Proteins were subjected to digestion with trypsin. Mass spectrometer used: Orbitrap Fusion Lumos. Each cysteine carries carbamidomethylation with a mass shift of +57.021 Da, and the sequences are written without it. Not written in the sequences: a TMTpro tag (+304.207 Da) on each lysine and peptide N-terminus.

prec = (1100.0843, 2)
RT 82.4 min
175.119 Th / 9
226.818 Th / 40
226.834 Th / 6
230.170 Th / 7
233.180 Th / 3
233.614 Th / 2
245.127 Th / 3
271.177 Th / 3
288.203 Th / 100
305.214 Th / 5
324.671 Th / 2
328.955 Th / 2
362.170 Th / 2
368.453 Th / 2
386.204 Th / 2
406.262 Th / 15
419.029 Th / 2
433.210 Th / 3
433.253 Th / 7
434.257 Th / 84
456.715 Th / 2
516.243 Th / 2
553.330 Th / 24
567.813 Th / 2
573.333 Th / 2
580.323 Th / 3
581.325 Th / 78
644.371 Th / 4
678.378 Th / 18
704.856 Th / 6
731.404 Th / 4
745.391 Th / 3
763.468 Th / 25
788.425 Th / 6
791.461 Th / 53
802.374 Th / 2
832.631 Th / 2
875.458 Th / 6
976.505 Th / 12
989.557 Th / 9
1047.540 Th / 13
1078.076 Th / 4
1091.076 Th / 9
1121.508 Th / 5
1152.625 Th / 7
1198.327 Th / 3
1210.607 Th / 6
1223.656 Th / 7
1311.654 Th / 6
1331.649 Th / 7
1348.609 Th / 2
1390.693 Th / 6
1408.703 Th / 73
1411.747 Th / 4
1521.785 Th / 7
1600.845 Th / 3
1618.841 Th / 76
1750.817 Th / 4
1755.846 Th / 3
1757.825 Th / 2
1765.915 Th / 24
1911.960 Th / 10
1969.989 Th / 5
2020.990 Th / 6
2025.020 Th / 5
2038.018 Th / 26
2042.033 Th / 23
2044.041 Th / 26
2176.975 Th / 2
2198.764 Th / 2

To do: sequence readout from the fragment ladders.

The precursor is at m/z 1100.0843, its charge is 2+, and its neutral mass is 2198.154 Da.

y series, reading in from the C-terminus, initial value water plus a proton (19.018):
y1 175.119: +156.101 = R
y2 288.203: +113.084 = L/I
y? 573.333: +285.130 = a gap that could be E + R, or V + W
y? 644.371: +71.038 = A
y? 731.404: +87.033 = S
y? 788.425: +57.021 = G
y? 875.458: +87.033 = S
y? 976.505: +101.047 = T
y? 1047.540: +71.035 = A
y? 1210.607: +163.067 = Y
y? 1311.654: +101.047 = T
y? 1408.703: +97.049 = P
y? 1521.785: +113.082 = L/I
y? 1618.841: +97.056 = P
y? 1765.915: +147.074 = F
Going from the last y ion to the whole peptide (MH+): 433.25 = E with the terminal +304.21

The b ladder begins at 1.007 (a proton) and is read from the N-terminus:
b1 434.257: +433.250 = E with the terminal +304.21
b2 581.325: +147.068 = F
b3 678.378: +97.053 = P
b4 791.461: +113.083 = L/I
b6 989.557: +198.096 = a gap that could be P + T
b7 1152.625: +163.068 = Y
b8 1223.656: +71.031 = A
b10 1411.747: +188.091 = a gap that could be S + T
b? 1911.960: +500.213 = an unresolved gap
Gap from the last b ion to MH+ - H2O: 269.19 = a gap that could be L/I + R

So far the sequence reads EFPLPTYATSGSA<285.130>LR, with masses in place of the unread parts. Read L as L or I.

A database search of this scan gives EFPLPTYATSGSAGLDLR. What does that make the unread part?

285.130 = GLD (calculated 285.132)
The whole peptide comes to 2198.154 Da, against 2198.154 measured.

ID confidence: 99%
Matched peaks: 175.119 -> y1 | 288.203 -> y2 | 573.333 -> y5 | 644.371 -> y6 | 731.404 -> y7 | 788.425 -> y8 | 875.458 -> y9 | 976.505 -> y10 | 1047.540 -> y11 | 1210.607 -> y12 | 1311.654 -> y13 | 1408.703 -> y14 | 704.856 -> y14^2+ | 1521.785 -> y15 | 1618.841 -> y16 | 1765.915 -> y17 | 434.257 -> b1 | 581.325 -> b2 | 678.378 -> b3 | 791.461 -> b4 | 989.557 -> b6 | 1152.625 -> b7 | 1223.656 -> b8 | 1411.747 -> b10 | 1911.960 -> b16 | 271.177 -> y2-NH3 | 386.204 -> y3-NH3 | 1390.693 -> y14-H2O | 1600.845 -> y16-H2O | 406.262 -> a1 | 553.330 -> a2 | 763.468 -> a4 | 1091.076 -> prec-H2O^2+ | 245.127 -> int FP | 362.170 -> int PTY | 433.210 -> int PTYA | 305.214 -> cleaved tag